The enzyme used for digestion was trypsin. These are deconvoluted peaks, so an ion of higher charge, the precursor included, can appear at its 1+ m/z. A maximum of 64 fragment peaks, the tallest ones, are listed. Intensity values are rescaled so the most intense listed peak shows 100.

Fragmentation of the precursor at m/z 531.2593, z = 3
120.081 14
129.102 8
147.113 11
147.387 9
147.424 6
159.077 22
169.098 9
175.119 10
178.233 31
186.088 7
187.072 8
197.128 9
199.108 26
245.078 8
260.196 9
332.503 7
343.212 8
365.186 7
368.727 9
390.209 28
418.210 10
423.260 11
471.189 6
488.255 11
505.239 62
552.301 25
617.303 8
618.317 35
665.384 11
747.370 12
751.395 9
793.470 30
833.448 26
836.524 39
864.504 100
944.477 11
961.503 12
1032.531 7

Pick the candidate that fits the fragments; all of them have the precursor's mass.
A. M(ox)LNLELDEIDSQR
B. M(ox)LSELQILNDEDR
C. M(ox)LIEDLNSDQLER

A; M(ox)LNLELDEIDSQR.

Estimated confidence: firm
Peak labels: 175.119 = y(1) | 390.209 = y(3) | 505.239 = y(4) | 618.317 = y(5) | 747.370 = y(6) | 488.255 = b(4) | 617.303 = b(5) | 365.186 = y(6)-H2O++ | 197.128 = b(2)-CH4SO